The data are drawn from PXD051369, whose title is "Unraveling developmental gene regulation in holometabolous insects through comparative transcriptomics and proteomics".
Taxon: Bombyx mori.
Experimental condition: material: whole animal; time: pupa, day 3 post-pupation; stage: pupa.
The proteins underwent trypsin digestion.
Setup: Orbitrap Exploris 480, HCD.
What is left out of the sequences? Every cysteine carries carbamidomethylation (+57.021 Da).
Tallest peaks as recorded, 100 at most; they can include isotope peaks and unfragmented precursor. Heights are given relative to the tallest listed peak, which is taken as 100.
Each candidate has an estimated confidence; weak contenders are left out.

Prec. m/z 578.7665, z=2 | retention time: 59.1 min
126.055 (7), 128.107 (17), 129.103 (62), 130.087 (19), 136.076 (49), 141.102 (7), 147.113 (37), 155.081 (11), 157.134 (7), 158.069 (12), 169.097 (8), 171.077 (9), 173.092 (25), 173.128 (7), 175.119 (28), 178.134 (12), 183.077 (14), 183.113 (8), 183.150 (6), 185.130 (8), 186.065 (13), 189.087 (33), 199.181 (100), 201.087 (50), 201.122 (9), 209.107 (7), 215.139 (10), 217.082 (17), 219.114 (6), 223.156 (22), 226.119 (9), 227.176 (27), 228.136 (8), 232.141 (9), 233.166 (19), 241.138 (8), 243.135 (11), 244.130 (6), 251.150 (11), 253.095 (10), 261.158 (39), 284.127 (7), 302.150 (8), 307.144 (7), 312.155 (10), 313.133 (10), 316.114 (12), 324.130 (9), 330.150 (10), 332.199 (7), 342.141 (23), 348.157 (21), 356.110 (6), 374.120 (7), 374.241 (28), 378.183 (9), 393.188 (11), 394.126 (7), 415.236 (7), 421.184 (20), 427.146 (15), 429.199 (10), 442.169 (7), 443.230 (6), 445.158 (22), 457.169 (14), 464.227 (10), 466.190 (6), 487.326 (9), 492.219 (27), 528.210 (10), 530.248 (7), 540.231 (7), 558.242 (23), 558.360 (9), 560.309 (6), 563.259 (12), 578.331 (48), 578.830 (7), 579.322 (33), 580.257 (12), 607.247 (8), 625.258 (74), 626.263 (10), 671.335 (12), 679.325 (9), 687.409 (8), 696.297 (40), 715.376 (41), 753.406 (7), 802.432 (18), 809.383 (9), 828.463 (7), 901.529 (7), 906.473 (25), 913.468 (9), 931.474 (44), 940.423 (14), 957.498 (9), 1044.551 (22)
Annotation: 173.092: a2, 183.077: b2-H2O, 201.087: b2, 313.133: y6^2, 324.130: y3-H2O, 332.199: internal-AFL, 342.141: y3, 348.157: b3, 421.184: internal-PADH, 443.230: b4-H2O, 457.169: y4, 492.219: internal-PADHA, 528.210: y5, 607.247: y6-H2O, 625.258: y6, 626.263: y6+i, 696.297: y7, 809.383: y8
Peptide: EAFLAPADHAD
Estimated confidence: very strong, 99%
PTMs: none
Precursor error: -1.0 ppm
Explained intensity: 23%
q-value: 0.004
Residues whose order the peaks leave open: E1-A2, H9-D11